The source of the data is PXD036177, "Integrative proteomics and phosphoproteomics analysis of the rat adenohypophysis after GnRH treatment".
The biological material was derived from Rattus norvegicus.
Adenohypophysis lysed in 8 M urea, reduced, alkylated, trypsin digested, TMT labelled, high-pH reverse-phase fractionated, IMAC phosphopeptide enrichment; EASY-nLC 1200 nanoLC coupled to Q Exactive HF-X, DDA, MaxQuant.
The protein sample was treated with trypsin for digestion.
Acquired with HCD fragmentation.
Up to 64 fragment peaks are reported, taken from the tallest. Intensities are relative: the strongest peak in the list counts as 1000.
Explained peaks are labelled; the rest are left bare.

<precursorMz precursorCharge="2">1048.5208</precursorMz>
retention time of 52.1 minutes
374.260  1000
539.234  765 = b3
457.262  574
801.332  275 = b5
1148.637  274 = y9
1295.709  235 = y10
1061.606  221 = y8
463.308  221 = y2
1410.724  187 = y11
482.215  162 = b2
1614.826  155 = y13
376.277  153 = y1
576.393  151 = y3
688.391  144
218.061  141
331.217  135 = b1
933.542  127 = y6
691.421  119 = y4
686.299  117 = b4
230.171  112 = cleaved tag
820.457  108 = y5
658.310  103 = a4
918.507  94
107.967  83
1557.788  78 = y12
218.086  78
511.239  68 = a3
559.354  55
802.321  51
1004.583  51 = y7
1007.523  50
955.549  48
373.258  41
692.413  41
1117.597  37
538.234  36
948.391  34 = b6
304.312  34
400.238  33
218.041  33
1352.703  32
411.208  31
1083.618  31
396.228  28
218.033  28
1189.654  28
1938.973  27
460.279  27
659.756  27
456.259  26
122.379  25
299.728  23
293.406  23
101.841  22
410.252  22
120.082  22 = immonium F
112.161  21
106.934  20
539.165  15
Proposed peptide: (+229.16)-TC(+47.98)GFDFSGALEDISK(+229.16) (high, 90%)
Elemental formula: C85[13C]8H144N18[15N]2O32S | Explained intensity: 56% | Cleavages seen: 14 of 14 | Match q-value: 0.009 | Precursor neutral mass: 2095.027 Da | Order not shown by the fragments: none